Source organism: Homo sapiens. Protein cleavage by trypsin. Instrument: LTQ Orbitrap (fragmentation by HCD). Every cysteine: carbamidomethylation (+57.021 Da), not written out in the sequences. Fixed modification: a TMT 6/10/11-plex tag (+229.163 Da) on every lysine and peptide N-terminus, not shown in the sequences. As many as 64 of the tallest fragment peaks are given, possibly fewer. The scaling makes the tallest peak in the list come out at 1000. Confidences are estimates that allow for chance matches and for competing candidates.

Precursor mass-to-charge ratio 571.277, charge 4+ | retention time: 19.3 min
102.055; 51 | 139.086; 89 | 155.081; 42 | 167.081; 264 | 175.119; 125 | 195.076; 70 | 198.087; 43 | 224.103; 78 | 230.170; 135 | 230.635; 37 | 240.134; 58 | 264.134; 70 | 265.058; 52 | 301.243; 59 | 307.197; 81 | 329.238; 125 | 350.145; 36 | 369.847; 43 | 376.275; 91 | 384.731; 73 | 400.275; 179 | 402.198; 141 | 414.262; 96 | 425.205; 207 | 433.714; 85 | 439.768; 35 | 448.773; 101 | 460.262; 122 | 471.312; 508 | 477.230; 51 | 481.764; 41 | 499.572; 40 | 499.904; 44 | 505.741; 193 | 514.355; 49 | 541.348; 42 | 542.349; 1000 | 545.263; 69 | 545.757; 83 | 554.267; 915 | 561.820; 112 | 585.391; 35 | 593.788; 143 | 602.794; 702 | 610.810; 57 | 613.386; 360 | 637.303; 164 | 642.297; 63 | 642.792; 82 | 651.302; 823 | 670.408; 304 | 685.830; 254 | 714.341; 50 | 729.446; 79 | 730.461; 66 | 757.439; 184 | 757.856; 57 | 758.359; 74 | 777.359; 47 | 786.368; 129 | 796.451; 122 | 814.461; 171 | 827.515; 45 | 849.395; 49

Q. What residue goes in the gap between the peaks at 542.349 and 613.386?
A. The residue mass of alanine (A) is 71.037, which matches the gap of 71.037.

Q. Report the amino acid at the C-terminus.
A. Arginine, written R.

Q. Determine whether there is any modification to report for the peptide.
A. Yes. The peptide carries the following: phosphorylation on S10.

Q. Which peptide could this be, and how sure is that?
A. VAAAAGSGPS(+79.97)PPGSPGHDRER [high, 99%]

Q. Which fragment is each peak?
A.
| m/z | ion |
|---|---|
| 102.055 | imm E |
| 155.081 | internal-GP |
| 175.119 | y1 |
| 230.170 | intact tag |
| 230.635 | y3^2 |
| 265.058 | internal-PS(+79.97) |
| 301.243 | a1 |
| 329.238 | b1 |
| 369.847 | y10^3 |
| 400.275 | b2 |
| 402.198 | y11^3 |
| 425.205 | y7-NH3^2 |
| 433.714 | y7^2 |
| 460.262 | y3 |
| 471.312 | b3 |
| 477.230 | y8^2 |
| 505.741 | y9^2 |
| 514.355 | a4 |
| 542.349 | b4 |
| 545.263 | y10-H2O^2 |
| 545.757 | y10-NH3^2 |
| 554.267 | y10^2 |
| 585.391 | a5 |
| 593.788 | y11-H2O^2 |
| 602.794 | y11^2 |
| 613.386 | b5 |
| 637.303 | y12-H3PO4^2 |
| 670.408 | b6 |
| 685.830 | y13-H3PO4^2 |
| 714.341 | y14-H3PO4^2 |
| 729.446 | a7 |
| 757.439 | b7 |
| 757.856 | y15-H3PO4^2 |
| 758.359 | y15-H3PO4^2 iso1 |
| 786.368 | y16-H3PO4^2 |
| 796.451 | b8-H2O |
| 814.461 | b8 |
| 849.395 | y7-NH3 |

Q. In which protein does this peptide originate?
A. Phosphatidylinositol 4-kinase type 2-alpha (PI4K2A, Q9BTU6), residues 38 to 58.

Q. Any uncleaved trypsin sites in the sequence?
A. 1 found, after R19.

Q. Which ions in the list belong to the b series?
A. b1, b2, b3, b4, b5, b6, b7 and b8.

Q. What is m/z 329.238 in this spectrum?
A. The ion b1 gives the peak at m/z 329.238; it corresponds to the first residue (V), charge 1+.